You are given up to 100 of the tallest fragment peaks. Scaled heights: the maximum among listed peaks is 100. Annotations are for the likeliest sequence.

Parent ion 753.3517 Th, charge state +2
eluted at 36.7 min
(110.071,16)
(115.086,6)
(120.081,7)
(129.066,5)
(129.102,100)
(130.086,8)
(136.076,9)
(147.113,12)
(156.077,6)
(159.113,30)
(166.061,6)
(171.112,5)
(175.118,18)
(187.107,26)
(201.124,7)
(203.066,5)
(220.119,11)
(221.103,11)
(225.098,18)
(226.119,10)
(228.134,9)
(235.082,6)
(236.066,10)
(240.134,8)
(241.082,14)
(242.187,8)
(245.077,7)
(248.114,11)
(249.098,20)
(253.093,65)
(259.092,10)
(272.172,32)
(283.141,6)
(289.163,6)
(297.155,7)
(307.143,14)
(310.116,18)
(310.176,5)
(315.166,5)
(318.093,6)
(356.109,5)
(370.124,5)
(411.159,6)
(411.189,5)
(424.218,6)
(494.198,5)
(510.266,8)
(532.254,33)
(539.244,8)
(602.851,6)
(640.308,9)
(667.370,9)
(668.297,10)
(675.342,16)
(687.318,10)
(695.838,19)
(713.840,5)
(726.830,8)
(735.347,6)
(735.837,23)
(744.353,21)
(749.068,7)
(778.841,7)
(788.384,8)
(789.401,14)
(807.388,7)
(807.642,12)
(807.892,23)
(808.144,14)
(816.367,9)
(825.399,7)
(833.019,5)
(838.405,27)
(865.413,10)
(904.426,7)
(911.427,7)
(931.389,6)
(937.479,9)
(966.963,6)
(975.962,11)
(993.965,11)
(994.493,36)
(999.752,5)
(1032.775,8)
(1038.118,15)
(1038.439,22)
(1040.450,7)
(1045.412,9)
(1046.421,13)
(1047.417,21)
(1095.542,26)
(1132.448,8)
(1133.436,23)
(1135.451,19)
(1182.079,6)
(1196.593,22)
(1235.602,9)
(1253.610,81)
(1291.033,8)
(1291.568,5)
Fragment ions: 175.118 is y1 +R; 675.342 is y6; 838.405 is y7 +Y; 937.479 is y8 +V; 994.493 is y9 +G; 1095.542 is y10 +T; 1196.593 is y11 +T; 1253.610 is y12 +G; 695.838 is y13(2+) +H; 253.093 is b2 +DH; 310.116 is b3 +G; 411.159 is b4 +T; 668.297 is b7 +TGV; 411.189 is y7-17(2+); 1235.602 is y12-18; 235.082 is b2-18; 494.198 is b5-18; 225.098 is a2; 640.308 is a7; 744.353 is precursor-18(2+); 110.071 is imm. H; 136.076 is imm. Y
Ranking: {"DHGTTGVYGLNTDR": "very high, 99%"}
PTMs: none
Monoisotopic mass: 1504.6906 Da
Stretches of unproven order: G9-D13

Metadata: The sample: organism: Glycine max; material: soybean protein isolate; extract: alkaline extraction, acid precipitation, soluble at pH 7.2, ultrafiltration 3 kDa. Proteins were proteolysed with trypsin. Spectra were recorded on Orbitrap Exploris 480 using HCD fragmentation.